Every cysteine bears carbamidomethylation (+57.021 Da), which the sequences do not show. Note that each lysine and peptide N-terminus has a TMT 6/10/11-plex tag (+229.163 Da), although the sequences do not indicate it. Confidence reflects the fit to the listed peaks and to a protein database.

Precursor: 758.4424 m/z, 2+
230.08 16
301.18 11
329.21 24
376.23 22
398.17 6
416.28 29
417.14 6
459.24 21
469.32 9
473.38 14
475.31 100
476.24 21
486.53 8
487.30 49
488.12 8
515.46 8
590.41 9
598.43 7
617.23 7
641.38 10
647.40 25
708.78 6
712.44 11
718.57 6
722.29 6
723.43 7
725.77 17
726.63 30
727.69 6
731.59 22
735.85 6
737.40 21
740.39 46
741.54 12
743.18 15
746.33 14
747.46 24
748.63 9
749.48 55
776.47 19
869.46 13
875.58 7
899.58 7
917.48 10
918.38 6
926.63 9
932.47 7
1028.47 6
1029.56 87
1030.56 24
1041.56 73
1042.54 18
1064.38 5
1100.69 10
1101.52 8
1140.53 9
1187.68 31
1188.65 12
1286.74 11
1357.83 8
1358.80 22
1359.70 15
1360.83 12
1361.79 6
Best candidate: VSAPGVQ(+0.98)GDVK, 0.99
Chemical formula: C61[13C]8H116N14[15N]2O21
Theoretical neutral mass: 1514.8710 Da
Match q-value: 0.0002
Measured neutral mass: 1514.870 Da
Annotated peaks:
mz,ion
301.18,a1
329.21,b1
376.23,y1
398.17,b2-H2O
416.28,b2
417.14,b2 iso1
459.24,a3
469.32,b3-H2O
475.31,y2
476.24,y2 iso1
487.30,b3
488.12,b3 iso1
515.46,y8++
590.41,y3
641.38,b5
647.40,y4
712.44,a6
722.29,b6-H2O
723.43,b6-NH3
740.39,b6
741.54,b6 iso1
749.48,prec-H2O++
776.47,y5
869.46,b7
875.58,y6
926.63,b8
932.47,y7
1029.56,y8
1030.56,y8 iso1
1041.56,b9
1042.54,b9 iso1
1100.69,y9
1101.52,y9 iso1
1140.53,b10
1187.68,y10
1188.65,y10 iso1

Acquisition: The sample analysed here came from Homo sapiens. The peptides result from digestion with trypsin. Spectra were recorded on Orbitrap Fusion using CID fragmentation. Fragment tolerance: 0.5 m/z.